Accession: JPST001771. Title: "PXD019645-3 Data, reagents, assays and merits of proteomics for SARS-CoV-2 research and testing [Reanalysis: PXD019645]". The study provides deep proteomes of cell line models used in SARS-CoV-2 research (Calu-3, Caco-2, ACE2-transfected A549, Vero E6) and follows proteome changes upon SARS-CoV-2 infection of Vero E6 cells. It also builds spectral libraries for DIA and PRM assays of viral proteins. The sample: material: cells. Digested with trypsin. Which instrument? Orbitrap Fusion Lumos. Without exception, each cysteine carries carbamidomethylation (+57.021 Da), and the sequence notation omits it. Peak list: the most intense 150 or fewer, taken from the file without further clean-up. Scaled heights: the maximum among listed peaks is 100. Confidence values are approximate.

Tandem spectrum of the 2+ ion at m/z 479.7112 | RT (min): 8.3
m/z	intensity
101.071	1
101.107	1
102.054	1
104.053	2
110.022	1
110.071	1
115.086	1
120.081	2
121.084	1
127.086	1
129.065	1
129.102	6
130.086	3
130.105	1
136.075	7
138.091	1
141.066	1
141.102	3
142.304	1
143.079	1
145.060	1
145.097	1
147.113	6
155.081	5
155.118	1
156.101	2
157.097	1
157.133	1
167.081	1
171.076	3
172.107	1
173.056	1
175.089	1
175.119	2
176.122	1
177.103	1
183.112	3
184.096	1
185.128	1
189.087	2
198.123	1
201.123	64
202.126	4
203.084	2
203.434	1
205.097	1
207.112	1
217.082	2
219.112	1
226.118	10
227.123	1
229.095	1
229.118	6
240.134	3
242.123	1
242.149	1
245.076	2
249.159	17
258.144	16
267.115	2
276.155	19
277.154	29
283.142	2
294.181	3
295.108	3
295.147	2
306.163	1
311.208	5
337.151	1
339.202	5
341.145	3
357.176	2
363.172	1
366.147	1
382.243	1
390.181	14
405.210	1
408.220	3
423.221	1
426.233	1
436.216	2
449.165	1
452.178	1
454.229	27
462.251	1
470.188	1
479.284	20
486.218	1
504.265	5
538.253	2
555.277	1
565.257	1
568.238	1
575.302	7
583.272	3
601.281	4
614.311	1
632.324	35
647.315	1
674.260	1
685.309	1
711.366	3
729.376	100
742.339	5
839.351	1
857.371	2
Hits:
1. TDGFDEFK (very likely)
Calculated monoisotopic mass: 957.4080 Da
Precursor error: -0.1 ppm
Matched intensity: 13%
Bond coverage: 6 of 7
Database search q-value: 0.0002
Precursor neutral mass: 957.408 Da
Fragment ions: {"277.154": "y2-NH3", "129.102": "y1-H2O", "147.113": "y1", "742.339": "y6", "294.181": "y2", "130.086": "y1-NH3", "189.087": "a2", "857.371": "y7", "217.082": "b2", "120.081": "imm(F)", "538.253": "y4", "405.210": "y3-H2O", "839.351": "y7-H2O", "423.221": "y3", "130.105": "y1-H2O M+1", "101.107": "imm(K)", "121.084": "imm(F) M+1", "102.054": "imm(E)"}